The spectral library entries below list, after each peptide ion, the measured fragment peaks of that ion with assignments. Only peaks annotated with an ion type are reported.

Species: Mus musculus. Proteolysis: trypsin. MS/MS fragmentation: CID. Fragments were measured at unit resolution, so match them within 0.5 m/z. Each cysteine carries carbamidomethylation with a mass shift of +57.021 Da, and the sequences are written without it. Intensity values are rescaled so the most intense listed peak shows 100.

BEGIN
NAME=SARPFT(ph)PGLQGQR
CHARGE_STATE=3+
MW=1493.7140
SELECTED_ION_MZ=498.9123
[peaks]
* (360.11 : 3) [y3]
* (378.38 : 7) [y7^2]
* (455.39 : 8) [b9-H3PO4^2]
* (466.42 : 100) [precursor-H3PO4^3]
* (488.30 : 8) [y4]
* (519.47 : 3) [b10-H3PO4^2]
* (568.43 : 4) [b10^2]
* (591.00 : 4) [y10^2]
* (668.94 : 4) [y11^2]
END
Probability: 99%